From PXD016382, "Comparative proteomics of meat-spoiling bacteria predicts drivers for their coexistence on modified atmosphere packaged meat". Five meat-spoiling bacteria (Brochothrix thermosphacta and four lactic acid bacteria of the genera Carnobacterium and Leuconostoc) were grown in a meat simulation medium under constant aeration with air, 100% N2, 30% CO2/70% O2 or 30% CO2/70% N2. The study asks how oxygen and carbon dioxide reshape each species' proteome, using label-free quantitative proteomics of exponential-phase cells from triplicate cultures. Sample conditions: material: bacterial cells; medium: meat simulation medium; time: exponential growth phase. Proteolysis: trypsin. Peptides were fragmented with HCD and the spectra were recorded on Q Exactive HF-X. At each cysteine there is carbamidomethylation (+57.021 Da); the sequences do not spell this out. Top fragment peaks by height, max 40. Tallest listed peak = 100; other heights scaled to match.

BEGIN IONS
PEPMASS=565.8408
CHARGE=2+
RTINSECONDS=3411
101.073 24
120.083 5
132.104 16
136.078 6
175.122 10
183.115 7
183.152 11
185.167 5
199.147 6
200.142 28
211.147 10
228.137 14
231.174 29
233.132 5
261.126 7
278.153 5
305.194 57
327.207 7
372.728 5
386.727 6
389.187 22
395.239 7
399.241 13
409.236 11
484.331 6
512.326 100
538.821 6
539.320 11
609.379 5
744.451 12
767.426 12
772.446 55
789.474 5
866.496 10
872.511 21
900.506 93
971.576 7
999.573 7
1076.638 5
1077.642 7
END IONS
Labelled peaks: 512.326 (b4) | 900.506 (b7) | 305.194 (b5^2+) | 772.446 (b6) | 231.174 (y2) | 200.142 (internal QV-CO) | 101.073 (imm Q) | 389.187 (internal PYQ) | 872.511 (a7) | 132.104 (y1) | 228.137 (internal QV) | 399.241 (b3) | 744.451 (a6) | 183.152 (internal LP-CO) | 211.147 (internal LP) | 999.573 (b8) | 261.126 (internal PY) | 971.576 (a8) | 484.331 (a4) | 136.078 (imm Y) | 386.727 (b6^2+) | 233.132 (internal PY-CO) | 609.379 (b5)
Candidates:
1. RLELPYQVL, 99%
Elemental formula: C53H87N13O14; Calculated monoisotopic mass: 1129.6495 Da; Precursor error: +15.5 ppm; Observed mass: 1129.667 Da; Order not shown by the fragments: R1-E3